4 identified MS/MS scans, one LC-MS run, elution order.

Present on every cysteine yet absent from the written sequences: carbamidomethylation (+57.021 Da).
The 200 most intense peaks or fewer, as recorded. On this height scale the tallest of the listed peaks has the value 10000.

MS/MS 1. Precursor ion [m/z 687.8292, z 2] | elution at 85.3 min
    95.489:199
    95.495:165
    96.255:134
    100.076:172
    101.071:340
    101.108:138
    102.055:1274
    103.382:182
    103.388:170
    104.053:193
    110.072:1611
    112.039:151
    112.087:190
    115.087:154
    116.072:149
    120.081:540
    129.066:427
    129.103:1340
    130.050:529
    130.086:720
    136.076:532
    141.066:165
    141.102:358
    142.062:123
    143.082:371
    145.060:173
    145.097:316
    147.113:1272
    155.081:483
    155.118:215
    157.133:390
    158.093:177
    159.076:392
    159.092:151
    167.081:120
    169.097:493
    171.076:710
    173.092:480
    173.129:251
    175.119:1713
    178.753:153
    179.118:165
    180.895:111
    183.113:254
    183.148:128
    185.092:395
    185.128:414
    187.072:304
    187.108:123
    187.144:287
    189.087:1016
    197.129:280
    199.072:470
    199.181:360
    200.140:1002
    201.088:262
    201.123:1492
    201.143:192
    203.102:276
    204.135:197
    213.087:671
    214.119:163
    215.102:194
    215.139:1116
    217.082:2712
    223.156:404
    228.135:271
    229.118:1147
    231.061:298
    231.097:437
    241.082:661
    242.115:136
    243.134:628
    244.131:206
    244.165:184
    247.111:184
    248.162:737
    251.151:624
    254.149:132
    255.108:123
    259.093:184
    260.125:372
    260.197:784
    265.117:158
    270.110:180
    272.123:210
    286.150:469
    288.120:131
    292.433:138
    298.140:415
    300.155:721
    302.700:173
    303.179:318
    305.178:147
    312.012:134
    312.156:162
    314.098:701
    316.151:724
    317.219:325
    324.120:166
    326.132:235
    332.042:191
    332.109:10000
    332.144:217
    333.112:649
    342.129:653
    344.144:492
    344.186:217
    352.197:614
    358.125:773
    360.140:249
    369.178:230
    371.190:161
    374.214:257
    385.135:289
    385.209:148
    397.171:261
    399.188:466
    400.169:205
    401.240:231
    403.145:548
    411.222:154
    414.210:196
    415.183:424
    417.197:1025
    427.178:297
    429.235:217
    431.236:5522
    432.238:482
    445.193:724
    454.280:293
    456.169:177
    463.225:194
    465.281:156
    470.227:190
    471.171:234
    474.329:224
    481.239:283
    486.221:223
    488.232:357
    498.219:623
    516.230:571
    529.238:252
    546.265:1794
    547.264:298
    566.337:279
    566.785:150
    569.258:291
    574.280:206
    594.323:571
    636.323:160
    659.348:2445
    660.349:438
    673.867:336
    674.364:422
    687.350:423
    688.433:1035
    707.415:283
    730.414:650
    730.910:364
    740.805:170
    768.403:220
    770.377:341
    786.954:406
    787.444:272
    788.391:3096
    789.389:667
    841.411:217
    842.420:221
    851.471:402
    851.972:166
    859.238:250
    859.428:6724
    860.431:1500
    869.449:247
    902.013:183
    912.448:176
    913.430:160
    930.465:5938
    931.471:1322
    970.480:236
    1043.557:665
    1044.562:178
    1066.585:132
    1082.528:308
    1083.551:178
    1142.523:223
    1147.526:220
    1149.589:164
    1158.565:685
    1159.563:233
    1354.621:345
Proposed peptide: TDDLAAELDGAQR 99%
Cleavages seen: 11 of 12
Annotation:
101.071 imm Q
102.055 imm E
112.087 imm R-NH3
115.087 int. AA-CO
129.066 int. GA
143.082 int. AA
157.133 int. LA-CO
158.093 y(1)-NH3
173.092 int. AE-CO
175.119 y(1)
185.128 int. LA
189.087 a(2)
199.072 b(2)-H2O
201.088 int. AE
201.123 int. DL-CO
215.139 int. EL-CO
217.082 b(2)
229.118 int. DL
231.061 int. DD
243.134 int. EL
272.123 int. AAE
286.150 y(2)-NH3
300.155 int. DLA
303.179 y(2)
314.098 b(3)-H2O
332.109 b(3)
333.112 b(3) iso1
344.144 int. DDL
371.190 int. DLAA
374.214 y(3)
385.209 int. LAAE
414.210 y(4)-NH3
415.183 int. DDLA
417.197 a(4)
427.178 b(4)-H2O
431.236 y(4)
432.238 y(4) iso1
445.193 b(4)
488.232 a(5)
498.219 b(5)-H2O
516.230 b(5)
529.238 y(5)-NH3
546.265 y(5)
547.264 y(5) iso1
569.258 b(6)-H2O
659.348 y(6)
660.349 y(6) iso1
770.377 y(7)-H2O
788.391 y(7)
789.389 y(7) iso1
841.411 y(8)-H2O
842.420 y(8)-H2O iso1
859.428 y(8)
860.431 y(8) iso1
912.448 y(9)-H2O
913.430 y(9)-NH3
930.465 y(9)
931.471 y(9) iso1
1043.557 y(10)
1044.562 y(10) iso1

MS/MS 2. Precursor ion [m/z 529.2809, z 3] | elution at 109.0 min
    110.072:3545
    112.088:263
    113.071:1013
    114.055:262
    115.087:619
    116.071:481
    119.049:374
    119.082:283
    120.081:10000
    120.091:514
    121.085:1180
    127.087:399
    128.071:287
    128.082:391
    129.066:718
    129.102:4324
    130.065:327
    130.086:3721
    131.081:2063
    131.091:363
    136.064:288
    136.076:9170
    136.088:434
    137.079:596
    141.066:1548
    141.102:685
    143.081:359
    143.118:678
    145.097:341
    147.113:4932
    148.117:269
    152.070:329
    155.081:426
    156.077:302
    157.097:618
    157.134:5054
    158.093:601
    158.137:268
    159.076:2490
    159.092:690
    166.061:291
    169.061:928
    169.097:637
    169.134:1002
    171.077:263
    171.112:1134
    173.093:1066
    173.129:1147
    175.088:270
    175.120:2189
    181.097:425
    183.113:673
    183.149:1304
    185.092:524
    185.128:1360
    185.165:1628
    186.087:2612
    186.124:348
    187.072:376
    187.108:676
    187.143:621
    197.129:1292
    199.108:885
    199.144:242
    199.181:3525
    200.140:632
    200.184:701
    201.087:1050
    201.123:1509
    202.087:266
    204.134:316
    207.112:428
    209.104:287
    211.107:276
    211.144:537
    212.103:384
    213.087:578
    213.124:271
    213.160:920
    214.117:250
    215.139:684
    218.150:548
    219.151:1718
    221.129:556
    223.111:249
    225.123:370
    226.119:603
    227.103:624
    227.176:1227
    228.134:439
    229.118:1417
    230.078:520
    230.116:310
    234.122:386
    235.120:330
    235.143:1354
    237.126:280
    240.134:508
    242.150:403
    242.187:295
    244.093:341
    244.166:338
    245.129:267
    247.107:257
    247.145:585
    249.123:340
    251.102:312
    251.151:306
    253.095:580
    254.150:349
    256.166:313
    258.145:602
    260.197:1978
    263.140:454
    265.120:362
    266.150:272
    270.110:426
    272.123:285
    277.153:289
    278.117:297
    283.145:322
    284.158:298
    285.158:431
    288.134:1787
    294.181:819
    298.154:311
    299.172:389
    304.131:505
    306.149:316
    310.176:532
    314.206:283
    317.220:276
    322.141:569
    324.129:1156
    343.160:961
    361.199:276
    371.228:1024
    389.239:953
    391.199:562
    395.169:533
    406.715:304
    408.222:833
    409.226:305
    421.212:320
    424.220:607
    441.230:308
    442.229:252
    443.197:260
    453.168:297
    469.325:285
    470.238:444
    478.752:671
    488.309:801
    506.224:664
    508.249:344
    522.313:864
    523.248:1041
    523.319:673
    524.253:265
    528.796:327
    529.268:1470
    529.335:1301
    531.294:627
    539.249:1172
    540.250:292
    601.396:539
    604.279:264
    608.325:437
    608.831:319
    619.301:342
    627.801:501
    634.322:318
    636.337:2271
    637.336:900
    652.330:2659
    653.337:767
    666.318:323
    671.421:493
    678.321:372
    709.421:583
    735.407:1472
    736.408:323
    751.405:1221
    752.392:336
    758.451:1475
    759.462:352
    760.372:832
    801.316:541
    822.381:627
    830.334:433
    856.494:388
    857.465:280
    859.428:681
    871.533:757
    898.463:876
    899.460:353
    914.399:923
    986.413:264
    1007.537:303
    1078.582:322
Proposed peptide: ALADHAENYLVELK 99%
Cleavages seen: 11 of 13
Annotation:
110.072 imm H
129.102 y(1)-H2O
130.086 y(1)-NH3
131.091 y(1)-NH3 iso1
136.076 imm Y
137.079 imm Y iso1
147.113 y(1)
148.117 y(1) iso1
157.134 a(2)
158.137 a(2) iso1
185.128 b(2)
242.187 y(2)-H2O
256.166 b(3)
260.197 y(2)
324.129 int. ADH
371.228 y(3)-H2O
389.239 y(3)
391.199 int. NYL
395.169 int. ADHA
488.309 y(4)
508.249 b(5)
601.396 y(5)
608.325 y(10) 2+
608.831 y(10) 2+ iso1
822.381 b(8)
1007.537 y(8)
1078.582 y(9)

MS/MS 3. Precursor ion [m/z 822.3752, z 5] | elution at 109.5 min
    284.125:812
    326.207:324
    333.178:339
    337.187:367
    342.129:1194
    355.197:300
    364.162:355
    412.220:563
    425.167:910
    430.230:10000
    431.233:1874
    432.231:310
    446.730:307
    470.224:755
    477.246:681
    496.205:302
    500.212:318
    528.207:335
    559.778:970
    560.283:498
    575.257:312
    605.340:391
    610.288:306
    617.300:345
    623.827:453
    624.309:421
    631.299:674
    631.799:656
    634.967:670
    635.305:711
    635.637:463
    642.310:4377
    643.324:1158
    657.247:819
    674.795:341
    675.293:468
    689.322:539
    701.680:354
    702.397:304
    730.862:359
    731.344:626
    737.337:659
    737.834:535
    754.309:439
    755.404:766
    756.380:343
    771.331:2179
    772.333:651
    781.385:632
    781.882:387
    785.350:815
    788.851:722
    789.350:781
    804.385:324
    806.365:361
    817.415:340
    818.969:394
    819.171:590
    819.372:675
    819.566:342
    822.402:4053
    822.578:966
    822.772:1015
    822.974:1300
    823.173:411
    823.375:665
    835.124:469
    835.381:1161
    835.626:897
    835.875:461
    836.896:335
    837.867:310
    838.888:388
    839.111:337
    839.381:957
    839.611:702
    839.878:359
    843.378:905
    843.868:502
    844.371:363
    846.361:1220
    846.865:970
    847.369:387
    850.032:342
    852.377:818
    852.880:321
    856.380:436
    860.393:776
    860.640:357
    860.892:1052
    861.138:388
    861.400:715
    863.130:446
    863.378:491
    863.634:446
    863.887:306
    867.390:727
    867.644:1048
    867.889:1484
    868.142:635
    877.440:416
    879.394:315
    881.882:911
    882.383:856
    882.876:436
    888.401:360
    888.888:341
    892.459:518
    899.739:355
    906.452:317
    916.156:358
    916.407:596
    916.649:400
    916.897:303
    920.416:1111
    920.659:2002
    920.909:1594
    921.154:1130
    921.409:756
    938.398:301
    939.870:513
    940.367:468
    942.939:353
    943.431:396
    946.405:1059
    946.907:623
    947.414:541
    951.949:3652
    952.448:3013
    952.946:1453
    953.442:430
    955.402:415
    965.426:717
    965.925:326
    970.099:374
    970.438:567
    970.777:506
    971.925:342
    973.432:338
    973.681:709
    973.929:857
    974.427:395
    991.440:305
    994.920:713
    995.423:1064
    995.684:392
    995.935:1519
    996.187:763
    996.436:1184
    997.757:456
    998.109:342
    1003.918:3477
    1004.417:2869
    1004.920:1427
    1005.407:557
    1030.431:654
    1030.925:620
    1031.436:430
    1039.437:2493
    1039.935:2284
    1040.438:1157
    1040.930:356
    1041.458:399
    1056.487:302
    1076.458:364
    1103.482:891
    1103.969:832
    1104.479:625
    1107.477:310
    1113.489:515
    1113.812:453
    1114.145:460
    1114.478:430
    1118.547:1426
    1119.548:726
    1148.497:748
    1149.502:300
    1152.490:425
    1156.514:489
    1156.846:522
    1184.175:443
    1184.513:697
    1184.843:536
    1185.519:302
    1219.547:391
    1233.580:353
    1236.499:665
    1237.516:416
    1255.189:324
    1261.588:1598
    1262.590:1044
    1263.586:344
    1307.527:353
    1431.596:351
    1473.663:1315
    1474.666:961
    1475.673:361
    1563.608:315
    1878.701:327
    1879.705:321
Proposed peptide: KPEDWDEREYIDDAEDAKPEDWEKPEHIPDPDAK 99%
Cleavages seen: 19 of 33
Annotation:
284.125 int. PDA
333.178 y(3)
337.187 b(3)-H2O
342.129 int. PED
355.197 b(3)
364.162 int. PEH
412.220 y(4)-H2O
425.167 int. PDPD
430.230 y(4)
431.233 y(4) iso1
446.730 y(8) 2+
470.224 b(4)
477.246 int. PEHI
496.205 int. PDPDA
528.207 int. PEDW
559.778 y(10) 2+
560.283 y(10) 2+ iso1
623.827 y(11) 2+
634.967 y(16) 3+
635.305 y(16) 3+ iso1
635.637 y(16) 3+ iso2
642.310 y(6)
657.247 int. PEDWE
674.795 b(10) 2+
675.293 b(10) 2+ iso1
689.322 int. PEHIPD
731.344 b(11) 2+
754.309 b(6)-NH3
771.331 b(6)
772.333 b(6) iso1
781.385 y(13) 2+
781.882 y(13) 2+ iso1
785.350 int. PEDWEK
788.851 b(12) 2+
789.350 b(12) 2+ iso1
818.969 parent-NH3 5+
819.171 parent-NH3 5+ iso1
819.372 parent-NH3 5+ iso2
819.566 parent-NH3 5+ iso3
846.361 b(13) 2+
846.865 b(13) 2+ iso1
847.369 b(13) 2+ iso2
881.882 b(14) 2+
882.383 b(14) 2+ iso1
892.459 y(8)
942.939 y(16)-H2O 2+
946.405 b(15) 2+
946.907 b(15) 2+ iso1
947.414 b(15) 2+ iso2
951.949 y(16) 2+
952.448 y(16) 2+ iso1
952.946 y(16) 2+ iso2
953.442 y(16) 2+ iso3
994.920 b(16)-H2O 2+
995.423 b(16)-H2O 2+ iso1
1003.918 b(16) 2+
1004.417 b(16) 2+ iso1
1004.920 b(16) 2+ iso2
1030.431 b(17)-H2O 2+
1030.925 b(17)-H2O 2+ iso1
1031.436 b(17)-H2O 2+ iso2
1039.437 b(17) 2+
1039.935 b(17) 2+ iso1
1040.438 b(17) 2+ iso2
1103.482 b(18) 2+
1118.547 y(10)
1119.548 y(10) iso1
1431.596 b(23) 2+

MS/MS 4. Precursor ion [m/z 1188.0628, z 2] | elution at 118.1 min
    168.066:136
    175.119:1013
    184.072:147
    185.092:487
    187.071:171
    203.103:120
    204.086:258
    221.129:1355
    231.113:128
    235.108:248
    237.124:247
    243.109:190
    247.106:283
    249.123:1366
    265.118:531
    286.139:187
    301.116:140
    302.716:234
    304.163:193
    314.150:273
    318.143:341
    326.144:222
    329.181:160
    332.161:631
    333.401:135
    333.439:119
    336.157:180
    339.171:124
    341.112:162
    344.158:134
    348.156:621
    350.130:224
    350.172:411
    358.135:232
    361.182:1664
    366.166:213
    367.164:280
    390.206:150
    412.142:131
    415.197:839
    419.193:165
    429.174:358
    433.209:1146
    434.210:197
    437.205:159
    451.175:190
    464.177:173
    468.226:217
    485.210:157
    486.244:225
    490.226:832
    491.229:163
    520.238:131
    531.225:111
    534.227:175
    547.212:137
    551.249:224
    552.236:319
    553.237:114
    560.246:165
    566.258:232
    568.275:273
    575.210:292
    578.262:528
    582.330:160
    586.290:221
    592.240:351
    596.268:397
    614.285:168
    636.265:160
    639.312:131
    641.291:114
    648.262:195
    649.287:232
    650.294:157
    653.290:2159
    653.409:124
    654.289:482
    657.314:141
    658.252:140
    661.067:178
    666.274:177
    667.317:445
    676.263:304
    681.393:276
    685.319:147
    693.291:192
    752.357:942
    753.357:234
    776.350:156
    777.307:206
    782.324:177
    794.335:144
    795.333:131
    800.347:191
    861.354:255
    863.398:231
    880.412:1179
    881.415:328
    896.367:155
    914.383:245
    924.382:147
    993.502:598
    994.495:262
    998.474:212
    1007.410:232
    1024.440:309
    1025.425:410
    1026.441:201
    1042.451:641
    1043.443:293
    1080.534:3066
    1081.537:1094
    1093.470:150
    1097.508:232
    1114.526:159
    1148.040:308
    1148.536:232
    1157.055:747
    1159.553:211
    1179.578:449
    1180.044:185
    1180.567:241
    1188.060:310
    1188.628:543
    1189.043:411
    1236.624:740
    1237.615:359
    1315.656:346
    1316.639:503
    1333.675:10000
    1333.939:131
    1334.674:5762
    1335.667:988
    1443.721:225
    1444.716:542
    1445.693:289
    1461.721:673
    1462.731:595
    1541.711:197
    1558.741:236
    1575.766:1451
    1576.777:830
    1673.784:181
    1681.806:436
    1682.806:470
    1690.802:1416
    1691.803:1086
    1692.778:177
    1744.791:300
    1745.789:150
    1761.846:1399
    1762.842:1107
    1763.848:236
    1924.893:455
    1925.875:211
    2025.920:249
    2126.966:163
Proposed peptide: TFTTYADNQPGVSIQVYEGER 99%
Cleavages seen: 18 of 20
Annotation:
175.119 y(1)
185.092 int. TT-H2O
187.071 int. AD
203.103 int. TT
221.129 a(2)
231.113 b(2)-H2O
235.108 int. YA
237.124 int. TY-CO
243.109 int. NQ
247.106 int. TY-H2O
249.123 b(2)
265.118 int. TY
301.116 int. ADN
304.163 y(2)
318.143 int. TYA-H2O
329.181 int. SIQ
332.161 b(3)-H2O
336.157 int. TYA
344.158 y(3)-NH3
348.156 int. TTY-H2O
350.172 b(3)
358.135 int. DNQ
361.182 y(3)
366.166 int. TTY
429.174 int. ADNQ
433.209 b(4)-H2O
434.210 b(4)-H2O iso1
437.205 int. TTYA
464.177 int. YADN
490.226 y(4)
491.229 y(4) iso1
520.238 int. QVYE
586.290 a(5)
596.268 b(5)-H2O
614.285 b(5)
636.265 y(5)-NH3
653.290 y(5)
654.289 y(5) iso1
667.317 b(6)-H2O
685.319 b(6)
752.357 y(6)
753.357 y(6) iso1
782.324 b(7)-H2O
800.347 b(7)
863.398 y(7)-NH3
880.412 y(7)
881.415 y(7) iso1
896.367 b(8)-H2O
914.383 b(8)
993.502 y(8)
1024.440 b(9)-H2O
1025.425 b(9)-NH3
1042.451 b(9)
1080.534 y(9)
1081.537 y(9) iso1
1188.060 parent 2+
1236.624 y(11)
1315.656 y(12)-H2O
1316.639 y(12)-NH3
1333.675 y(12)
1334.674 y(12) iso1
1335.667 y(12) iso2
1443.721 y(13)-H2O
1444.716 y(13)-NH3
1461.721 y(13)
1462.731 y(13) iso1
1558.741 y(14)-NH3
1575.766 y(14)
1576.777 y(14) iso1
1673.784 y(15)-NH3
1690.802 y(15)
1691.803 y(15) iso1
1744.791 y(16)-NH3
1745.789 y(16)-NH3 iso1
1761.846 y(16)
1762.842 y(16) iso1
1763.848 y(16) iso2
1924.893 y(17)

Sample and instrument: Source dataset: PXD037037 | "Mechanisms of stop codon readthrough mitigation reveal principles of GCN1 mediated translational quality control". Species listed for the study: Caenorhabditis elegans and Homo sapiens. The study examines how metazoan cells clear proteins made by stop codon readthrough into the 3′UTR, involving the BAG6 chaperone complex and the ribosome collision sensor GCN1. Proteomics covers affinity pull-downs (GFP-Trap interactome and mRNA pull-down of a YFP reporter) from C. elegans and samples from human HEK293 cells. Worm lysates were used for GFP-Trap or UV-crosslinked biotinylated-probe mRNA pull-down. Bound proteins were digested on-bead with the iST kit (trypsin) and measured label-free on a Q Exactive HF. Protease: trypsin. How were the spectra acquired? On Q Exactive HF, using HCD.